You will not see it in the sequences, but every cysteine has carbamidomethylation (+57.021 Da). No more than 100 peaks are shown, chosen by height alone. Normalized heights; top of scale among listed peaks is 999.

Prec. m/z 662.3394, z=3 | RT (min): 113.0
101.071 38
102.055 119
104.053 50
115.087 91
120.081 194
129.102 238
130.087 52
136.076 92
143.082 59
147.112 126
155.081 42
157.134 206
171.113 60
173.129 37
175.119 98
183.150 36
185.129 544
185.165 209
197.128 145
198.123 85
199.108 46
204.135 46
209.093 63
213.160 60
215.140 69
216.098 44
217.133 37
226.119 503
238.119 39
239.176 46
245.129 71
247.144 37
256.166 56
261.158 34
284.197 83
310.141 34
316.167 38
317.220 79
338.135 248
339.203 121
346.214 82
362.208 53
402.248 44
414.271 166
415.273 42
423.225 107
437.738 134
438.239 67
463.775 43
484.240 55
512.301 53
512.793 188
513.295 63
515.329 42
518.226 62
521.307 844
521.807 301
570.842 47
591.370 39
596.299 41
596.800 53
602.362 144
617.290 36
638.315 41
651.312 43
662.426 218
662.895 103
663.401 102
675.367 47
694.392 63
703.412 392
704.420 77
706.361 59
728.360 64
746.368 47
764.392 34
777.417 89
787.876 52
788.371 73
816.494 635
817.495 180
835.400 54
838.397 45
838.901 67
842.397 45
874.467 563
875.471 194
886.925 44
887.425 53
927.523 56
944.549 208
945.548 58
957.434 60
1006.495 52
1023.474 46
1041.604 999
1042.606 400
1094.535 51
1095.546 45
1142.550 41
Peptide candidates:
1) LVPTGLDFGKDGFTNFEK, probability 90%
Mods: none; Elemental formula: C92H137N21O28; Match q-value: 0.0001; Neutral mass: 1983.996 Da; Stretches of unproven order: L1-V2, G5-F8, G9-K10, G12-F13, T14-N15, F16-E17
Fragment annotation: 129.10 [y1-H2O], 185.17 [a2], 120.08 [imm. F], 147.11 [y1], 102.06 [imm. E], 423.23 [y3], 788.37 [y14²⁺ 13C], 838.90 [y15²⁺ 13C], 957.43 [y8], 213.16 [b2], 887.43 [y16²⁺ 13C], 787.88 [y14²⁺], 130.09 [y1-NH3], 838.40 [y15²⁺], 842.40 [y7], 886.93 [y16²⁺], 1142.55 [y10], 638.32 [y5]

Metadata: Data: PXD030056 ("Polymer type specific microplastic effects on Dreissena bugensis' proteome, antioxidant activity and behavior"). Organism of origin: Dreissena rostriformis bugensis. Sample conditions: material: digestive gland. Digestion enzyme: trypsin. Mass spectrometer: Q Exactive HF-X.